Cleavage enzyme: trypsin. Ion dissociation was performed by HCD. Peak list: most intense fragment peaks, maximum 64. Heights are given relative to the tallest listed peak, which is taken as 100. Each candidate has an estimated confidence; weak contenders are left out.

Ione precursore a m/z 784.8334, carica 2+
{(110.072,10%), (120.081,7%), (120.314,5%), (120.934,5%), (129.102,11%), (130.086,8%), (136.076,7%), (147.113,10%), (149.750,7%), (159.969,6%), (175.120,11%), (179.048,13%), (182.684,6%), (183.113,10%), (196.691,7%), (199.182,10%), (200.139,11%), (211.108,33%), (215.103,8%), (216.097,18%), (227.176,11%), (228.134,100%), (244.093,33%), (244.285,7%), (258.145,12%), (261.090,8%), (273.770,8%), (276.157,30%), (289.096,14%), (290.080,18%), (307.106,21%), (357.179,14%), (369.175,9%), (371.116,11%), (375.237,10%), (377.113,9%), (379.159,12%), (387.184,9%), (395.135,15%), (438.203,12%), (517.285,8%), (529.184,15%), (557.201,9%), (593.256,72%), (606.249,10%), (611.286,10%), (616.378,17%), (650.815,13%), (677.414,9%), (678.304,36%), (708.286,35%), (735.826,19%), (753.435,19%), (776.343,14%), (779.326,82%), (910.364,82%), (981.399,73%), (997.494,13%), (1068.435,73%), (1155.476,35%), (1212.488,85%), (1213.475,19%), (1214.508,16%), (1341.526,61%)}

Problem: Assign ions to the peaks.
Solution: 129.102 y1-H2O | 130.086 y1-NH3 | 147.113 y1 | 200.139 a2 | 211.108 b2-NH3 | 216.097 NE-CO internal | 228.134 b2 | 244.093 NE internal | 258.145 y2-H2O | 261.090 ME internal | 276.157 y2 | 357.179 b3 | 387.184 y3-H2O | 593.256 y5 | 708.286 y6 | 779.326 y7 | 910.364 y8 | 981.399 y9 | 1068.435 y10 | 1155.476 y11 | 1212.488 y12 | 1341.526 y13

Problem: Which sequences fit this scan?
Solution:
1) LNEGSSAMAN[Deamidated]GMEEK 99%